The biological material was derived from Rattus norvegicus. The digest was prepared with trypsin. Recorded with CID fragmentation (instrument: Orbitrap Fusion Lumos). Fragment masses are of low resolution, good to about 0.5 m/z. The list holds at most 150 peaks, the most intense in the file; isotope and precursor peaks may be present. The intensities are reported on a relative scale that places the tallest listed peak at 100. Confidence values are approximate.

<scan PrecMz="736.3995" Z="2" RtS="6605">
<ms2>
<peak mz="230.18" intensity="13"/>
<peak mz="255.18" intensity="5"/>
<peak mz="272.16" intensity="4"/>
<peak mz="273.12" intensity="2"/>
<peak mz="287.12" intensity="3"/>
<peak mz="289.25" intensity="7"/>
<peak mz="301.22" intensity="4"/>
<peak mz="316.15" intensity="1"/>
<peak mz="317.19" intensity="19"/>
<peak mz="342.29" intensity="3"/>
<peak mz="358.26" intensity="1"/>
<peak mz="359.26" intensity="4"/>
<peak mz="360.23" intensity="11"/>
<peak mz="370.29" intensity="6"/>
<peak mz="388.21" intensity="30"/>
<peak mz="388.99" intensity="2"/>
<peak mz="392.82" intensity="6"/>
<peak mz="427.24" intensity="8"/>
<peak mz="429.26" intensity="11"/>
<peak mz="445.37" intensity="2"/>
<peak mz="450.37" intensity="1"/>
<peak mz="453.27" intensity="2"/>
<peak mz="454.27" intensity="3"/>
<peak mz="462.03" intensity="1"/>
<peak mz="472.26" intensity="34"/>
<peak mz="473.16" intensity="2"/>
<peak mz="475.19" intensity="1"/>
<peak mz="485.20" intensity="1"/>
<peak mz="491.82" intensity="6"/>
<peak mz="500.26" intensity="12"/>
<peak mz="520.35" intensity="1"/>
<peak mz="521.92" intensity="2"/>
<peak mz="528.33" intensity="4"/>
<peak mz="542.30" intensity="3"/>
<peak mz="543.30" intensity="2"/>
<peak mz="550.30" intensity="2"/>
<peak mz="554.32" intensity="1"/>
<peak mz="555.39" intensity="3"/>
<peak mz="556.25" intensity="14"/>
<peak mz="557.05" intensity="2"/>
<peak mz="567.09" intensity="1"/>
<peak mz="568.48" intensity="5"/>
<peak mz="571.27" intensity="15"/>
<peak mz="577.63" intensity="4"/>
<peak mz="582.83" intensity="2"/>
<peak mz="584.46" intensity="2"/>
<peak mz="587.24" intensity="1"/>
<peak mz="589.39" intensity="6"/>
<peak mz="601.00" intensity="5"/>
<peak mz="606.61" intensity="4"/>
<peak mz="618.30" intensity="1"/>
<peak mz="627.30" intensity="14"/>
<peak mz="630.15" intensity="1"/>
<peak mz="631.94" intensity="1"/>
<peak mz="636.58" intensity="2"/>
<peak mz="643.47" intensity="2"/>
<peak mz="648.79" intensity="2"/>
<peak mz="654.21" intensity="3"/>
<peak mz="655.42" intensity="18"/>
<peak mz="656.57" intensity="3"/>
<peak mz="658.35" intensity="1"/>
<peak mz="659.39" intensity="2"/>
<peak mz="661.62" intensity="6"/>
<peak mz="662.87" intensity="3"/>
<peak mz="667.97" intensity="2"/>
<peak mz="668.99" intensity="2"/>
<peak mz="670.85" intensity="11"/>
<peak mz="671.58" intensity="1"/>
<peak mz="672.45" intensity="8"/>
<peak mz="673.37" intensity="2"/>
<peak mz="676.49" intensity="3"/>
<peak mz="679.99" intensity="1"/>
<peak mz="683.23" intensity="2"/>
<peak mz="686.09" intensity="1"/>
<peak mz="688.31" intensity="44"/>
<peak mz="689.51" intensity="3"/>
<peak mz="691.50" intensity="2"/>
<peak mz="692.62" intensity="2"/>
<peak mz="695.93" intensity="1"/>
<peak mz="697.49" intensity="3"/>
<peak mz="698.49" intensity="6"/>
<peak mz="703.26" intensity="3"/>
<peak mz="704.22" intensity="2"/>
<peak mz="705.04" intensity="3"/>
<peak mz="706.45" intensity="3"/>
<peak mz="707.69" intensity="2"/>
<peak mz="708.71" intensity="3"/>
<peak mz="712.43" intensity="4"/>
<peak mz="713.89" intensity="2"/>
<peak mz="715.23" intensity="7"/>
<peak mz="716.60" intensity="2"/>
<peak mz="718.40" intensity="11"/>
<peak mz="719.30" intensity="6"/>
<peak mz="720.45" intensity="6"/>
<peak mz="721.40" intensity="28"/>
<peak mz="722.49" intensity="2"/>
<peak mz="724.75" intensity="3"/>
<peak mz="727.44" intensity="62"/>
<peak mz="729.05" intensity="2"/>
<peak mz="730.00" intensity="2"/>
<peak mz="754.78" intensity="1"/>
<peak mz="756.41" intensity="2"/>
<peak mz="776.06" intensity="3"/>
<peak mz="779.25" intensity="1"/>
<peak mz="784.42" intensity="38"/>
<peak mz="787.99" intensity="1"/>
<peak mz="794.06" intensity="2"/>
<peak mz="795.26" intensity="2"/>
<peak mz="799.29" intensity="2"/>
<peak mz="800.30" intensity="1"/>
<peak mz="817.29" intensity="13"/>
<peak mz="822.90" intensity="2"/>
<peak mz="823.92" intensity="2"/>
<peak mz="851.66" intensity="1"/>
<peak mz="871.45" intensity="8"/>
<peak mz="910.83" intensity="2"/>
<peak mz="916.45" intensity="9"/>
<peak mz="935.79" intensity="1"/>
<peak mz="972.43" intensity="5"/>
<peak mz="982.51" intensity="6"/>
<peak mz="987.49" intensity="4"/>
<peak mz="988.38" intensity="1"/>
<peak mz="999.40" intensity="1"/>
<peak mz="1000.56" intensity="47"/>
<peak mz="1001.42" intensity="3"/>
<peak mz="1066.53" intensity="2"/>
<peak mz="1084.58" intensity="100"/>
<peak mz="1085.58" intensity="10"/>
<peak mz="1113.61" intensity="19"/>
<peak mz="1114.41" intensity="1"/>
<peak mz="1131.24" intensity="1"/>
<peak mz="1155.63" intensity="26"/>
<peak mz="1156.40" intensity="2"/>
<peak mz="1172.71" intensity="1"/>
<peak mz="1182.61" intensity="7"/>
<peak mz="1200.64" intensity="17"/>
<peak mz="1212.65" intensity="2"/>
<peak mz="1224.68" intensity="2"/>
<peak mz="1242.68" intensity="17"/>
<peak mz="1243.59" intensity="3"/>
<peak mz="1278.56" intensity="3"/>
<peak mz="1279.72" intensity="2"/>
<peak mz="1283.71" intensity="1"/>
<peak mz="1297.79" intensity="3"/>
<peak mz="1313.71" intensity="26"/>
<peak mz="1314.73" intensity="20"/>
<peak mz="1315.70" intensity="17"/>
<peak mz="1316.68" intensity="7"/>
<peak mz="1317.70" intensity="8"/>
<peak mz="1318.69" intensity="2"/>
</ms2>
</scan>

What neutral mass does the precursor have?
By the relation M = (m/z − 1.00728) × 2, M is 1470.784 Da.

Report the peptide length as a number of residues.
Residue count: 12.

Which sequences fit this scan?
1) [TMT6plex]-SAPAVESELSPR (99%)

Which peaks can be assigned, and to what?
255.18: y2-NH3; 272.16: y2; 289.25: a1; 317.19: b1; 359.26: y3; 360.23: a2; 370.29: b2-H2O; 388.21: b2; 454.27: y4-H2O; 472.26: y4; 473.16: y4 isotope; 528.33: a4; 556.25: b4; 627.30: a5; 655.42: b5; 656.57: b5 isotope; 688.31: y6; 727.44: prec-H2O++; 756.41: a6; 784.42: b6; 799.29: y7-H2O; 800.30: y7-H2O isotope; 817.29: y7; 871.45: b7; 916.45: y8; 982.51: b8-H2O; 987.49: y9; 988.38: y9 isotope; 1000.56: b8; 1001.42: b8 isotope; 1066.53: y10-H2O; 1084.58: y10; 1085.58: y10 isotope; 1113.61: b9; 1155.63: y11; 1182.61: b10-H2O; 1200.64: b10; 1297.79: b11

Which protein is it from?
Murinoglobulin-1 (Mug1, Q03626), residues 698 to 709.

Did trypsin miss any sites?
No site was missed.

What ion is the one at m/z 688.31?
That peak, m/z 688.31, is y6: the last 6 residues (SELSPR), charge 1+.